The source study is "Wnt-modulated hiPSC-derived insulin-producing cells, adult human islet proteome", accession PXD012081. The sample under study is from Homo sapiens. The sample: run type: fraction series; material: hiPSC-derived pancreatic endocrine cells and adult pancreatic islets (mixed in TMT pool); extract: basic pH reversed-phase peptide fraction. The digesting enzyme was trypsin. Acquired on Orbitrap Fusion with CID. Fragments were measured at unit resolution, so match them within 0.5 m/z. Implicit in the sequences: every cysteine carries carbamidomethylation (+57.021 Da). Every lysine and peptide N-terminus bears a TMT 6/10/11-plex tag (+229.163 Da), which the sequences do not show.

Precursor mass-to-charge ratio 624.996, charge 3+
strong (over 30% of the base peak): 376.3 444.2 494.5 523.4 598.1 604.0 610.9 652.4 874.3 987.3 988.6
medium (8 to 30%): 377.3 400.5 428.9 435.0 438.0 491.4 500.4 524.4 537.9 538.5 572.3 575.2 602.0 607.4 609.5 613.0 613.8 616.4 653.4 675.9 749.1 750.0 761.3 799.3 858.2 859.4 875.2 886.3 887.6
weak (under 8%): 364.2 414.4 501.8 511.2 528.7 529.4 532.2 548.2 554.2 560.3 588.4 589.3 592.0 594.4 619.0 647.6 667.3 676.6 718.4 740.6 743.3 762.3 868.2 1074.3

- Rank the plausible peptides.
  SDLDTLLSM(+15.99)EM(+15.99)K
Assignment confidence: 0.99
Close rivals: none found

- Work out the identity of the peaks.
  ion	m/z
y1	376.3
b7	987.3
b6	874.3
y2	523.4
b7^2	494.5
y3	652.4
y5	886.3
b6^2	438.0
y6^2	500.4
b6-18^2	428.9
b6 M+1	875.2
y8^2	607.4
b5	761.3
b10^2	675.9
y4	799.3
y2 M+1	524.4
b8^2	537.9
y1 M+1	377.3
y3 M+1	653.4
b5-18	743.3
b8-18^2	528.7
b5 M+1	762.3

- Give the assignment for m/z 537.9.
  You are looking at b8^2 at m/z 537.9, which corresponds to the first 8 residues (SDLDTLLS), charge 2+.

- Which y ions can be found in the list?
  y1, y2, y3, y4, y5, y6 and y8.

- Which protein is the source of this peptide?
  Engulfment and cell motility protein 2 (ELMO2, Q96JJ3), residues 677 to 688.

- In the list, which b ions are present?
  b5, b6, b7, b8 and b10.